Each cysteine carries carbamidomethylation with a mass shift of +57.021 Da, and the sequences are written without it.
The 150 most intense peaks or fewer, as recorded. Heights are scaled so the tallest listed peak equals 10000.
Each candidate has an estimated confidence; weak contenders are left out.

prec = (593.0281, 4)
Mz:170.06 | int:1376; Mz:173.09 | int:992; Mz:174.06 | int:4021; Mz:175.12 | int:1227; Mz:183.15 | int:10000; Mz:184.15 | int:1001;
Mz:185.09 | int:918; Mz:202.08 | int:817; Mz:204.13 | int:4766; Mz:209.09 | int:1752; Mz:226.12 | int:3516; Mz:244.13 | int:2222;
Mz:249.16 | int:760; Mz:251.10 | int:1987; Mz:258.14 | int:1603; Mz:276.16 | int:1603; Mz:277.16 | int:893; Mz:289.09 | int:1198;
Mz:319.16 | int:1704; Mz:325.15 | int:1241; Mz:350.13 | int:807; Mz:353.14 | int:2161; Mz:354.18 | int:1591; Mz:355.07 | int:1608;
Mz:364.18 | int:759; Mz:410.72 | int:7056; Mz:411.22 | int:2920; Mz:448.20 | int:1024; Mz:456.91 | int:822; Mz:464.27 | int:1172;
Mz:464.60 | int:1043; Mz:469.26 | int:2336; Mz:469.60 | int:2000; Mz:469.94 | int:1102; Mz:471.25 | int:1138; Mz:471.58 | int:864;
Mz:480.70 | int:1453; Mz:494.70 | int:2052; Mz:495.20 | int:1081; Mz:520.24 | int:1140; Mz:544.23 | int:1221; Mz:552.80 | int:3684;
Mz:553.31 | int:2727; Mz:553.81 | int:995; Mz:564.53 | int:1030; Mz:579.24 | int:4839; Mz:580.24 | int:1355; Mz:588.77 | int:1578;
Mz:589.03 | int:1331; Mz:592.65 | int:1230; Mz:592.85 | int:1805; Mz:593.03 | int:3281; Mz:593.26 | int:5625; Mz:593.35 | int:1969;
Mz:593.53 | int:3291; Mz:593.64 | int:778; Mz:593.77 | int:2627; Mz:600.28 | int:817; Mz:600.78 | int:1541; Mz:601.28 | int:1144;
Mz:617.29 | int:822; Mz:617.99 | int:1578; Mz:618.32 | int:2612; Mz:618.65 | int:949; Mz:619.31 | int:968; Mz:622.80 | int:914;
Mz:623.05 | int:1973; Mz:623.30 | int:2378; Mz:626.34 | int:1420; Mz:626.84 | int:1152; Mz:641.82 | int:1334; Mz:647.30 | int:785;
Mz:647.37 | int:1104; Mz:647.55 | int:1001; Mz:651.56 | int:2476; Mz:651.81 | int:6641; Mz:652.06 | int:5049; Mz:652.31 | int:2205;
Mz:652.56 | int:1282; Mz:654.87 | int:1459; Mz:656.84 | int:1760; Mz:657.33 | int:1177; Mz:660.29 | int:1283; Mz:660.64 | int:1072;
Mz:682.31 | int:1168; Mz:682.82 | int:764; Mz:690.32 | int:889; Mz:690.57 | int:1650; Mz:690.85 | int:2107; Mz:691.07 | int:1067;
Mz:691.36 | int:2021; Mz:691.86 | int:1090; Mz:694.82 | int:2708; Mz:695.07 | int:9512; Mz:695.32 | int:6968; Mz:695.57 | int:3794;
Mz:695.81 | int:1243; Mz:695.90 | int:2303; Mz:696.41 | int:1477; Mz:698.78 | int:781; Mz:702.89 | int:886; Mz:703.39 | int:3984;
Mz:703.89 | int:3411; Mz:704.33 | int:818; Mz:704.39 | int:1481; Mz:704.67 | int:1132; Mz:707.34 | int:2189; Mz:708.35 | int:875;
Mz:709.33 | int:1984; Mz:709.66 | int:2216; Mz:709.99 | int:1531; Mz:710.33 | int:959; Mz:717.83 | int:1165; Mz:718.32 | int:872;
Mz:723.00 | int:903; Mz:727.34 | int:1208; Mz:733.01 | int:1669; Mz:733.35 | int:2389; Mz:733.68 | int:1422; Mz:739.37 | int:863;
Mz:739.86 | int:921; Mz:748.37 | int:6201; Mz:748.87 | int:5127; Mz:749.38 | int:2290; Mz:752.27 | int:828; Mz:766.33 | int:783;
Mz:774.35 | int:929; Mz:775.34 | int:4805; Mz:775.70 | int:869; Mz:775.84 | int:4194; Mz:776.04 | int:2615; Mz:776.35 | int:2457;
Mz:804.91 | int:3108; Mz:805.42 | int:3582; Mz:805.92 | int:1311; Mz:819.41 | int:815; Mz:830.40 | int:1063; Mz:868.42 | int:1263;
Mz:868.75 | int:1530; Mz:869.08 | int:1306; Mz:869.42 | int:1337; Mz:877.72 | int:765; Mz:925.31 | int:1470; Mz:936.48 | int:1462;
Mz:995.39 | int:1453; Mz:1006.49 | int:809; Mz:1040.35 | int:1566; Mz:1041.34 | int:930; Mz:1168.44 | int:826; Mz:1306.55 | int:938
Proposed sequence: DKFNECGHVLYADIKMEN(deam)GK
Estimated confidence: confident
Formula: C102H157N27O34S2 | Mass error: +0.2 ppm | Cleavages seen: 14 of 19 | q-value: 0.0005 | Taxon: Homo sapiens | Observed mass: 2368.083 Da | Order taken from the database: D1-K2, N4-E5, C6-H8, G19-K20
Assigned peaks: 204.13 is y2, 226.12 is b2-H2O, 244.13 is b2, 319.16 is y3, 350.13 is int. YAD, 354.18 is y6++, 410.72 is y7++, 411.22 is y7++ 13C, 448.20 is y4, 494.70 is b8++, 544.23 is b9++, 579.24 is y5, 588.77 is p-NH3++++, 589.03 is p-NH3++++ 13C, 600.78 is b10++, 601.28 is b10++ 13C, 641.82 is y11++, 660.29 is y17+++, 682.31 is b11++, 682.82 is b11++ 13C, 690.32 is y6-NH3, 707.34 is y6, 708.35 is y6 13C, 709.33 is y18+++, 709.66 is y18+++ 13C, 709.99 is y18+++ 13C2, 710.33 is y18+++ 13C3, 717.83 is b12++, 766.33 is b13-H2O++, 775.34 is b13++, 775.84 is b13++ 13C, 868.42 is y15++, 1006.49 is y9

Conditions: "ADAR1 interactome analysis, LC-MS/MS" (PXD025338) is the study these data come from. This sample is of Homo sapiens origin. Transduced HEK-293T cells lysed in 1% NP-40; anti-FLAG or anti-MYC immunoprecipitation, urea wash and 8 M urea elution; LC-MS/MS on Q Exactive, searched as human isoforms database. Sample conditions: strain: HEK-293T; material: cells. Enzymatic digestion was performed using trypsin. Acquisition details: instrument Q Exactive, fragmentation HCD.